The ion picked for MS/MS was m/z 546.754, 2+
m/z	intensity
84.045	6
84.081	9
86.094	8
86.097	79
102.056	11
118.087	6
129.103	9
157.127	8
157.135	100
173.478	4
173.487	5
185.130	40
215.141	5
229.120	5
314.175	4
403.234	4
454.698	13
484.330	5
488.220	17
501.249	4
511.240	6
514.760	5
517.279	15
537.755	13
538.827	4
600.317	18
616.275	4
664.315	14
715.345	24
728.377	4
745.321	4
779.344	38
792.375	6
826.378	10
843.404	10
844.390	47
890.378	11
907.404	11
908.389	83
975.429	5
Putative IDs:
1. ALEDM[Oxidation]NREV (99%)
Chemical formula: C43H73N13O18S
Calculated monoisotopic mass: 1091.4917 Da
Organism: Homo sapiens
Measured neutral mass: 1091.493 Da
Identified fragments:
- 157.135: a2
- 908.389: y7
- 86.097: immonium L/I
- 844.390: y7-CH4SO
- 185.130: b2
- 779.344: y6
- 715.345: y6-CH4SO
- 600.317: y5-CH4SO
- 488.220: b8 2+
- 517.279: y4
- 664.315: y5
- 537.755: prec-H2O 2+
- 454.698: y7 2+
- 890.378: y7-H2O
- 102.056: immonium E
- 118.087: y1
- 511.240: y8 2+
- 84.045: immonium E-H2O
- 514.760: prec-CH4SO 2+
- 229.120: y2-H2O
- 975.429: b8
- 403.234: y3
- 314.175: b3

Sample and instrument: The sample originates from Homo sapiens. Data were acquired on peptides that had not been treated with a protease. MS instrument: Orbitrap Fusion | fragmentation: HCD.